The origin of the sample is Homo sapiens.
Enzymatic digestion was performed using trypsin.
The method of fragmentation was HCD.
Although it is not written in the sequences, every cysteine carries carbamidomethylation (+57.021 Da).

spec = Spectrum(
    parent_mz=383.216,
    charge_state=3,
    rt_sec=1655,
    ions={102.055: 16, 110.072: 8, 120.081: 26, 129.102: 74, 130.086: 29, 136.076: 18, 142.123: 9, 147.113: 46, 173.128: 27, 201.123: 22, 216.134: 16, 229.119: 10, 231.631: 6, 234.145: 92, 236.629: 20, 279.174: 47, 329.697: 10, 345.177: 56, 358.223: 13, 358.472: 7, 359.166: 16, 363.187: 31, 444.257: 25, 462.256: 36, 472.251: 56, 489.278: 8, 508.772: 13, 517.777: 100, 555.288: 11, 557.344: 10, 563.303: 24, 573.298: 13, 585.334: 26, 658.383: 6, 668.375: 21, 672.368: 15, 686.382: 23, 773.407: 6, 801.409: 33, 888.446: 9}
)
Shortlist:
#1 LSRDITVESK (prob. 99%)
Mods: none
Share of listed intensity explained: 78%
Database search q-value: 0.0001
Protein: Translin-associated protein X (TSNAX, Q99598)
Protein positions: 59-68
Residues whose order the peaks leave open: R3-D4
Assignments:
m/z 102.055: immonium E
m/z 129.102: y_1-18
m/z 130.086: y_1-17
m/z 147.113: y_1
m/z 173.128: a_2
m/z 201.123: b_2
m/z 216.134: y_2-18
m/z 229.119: DI internal
m/z 231.631: y_4^2+
m/z 234.145: y_2
m/z 236.629: b_4^2+
m/z 345.177: y_3-18
m/z 359.166: SRD internal
m/z 363.187: y_3
m/z 444.257: a_4
m/z 462.256: y_4
m/z 472.251: b_4
m/z 508.772: y_9-18^2+
m/z 517.777: y_9^2+
m/z 557.344: a_5
m/z 563.303: y_5
m/z 585.334: b_5
m/z 658.383: a_6
m/z 668.375: b_6-18
m/z 686.382: b_6
m/z 773.407: y_7-18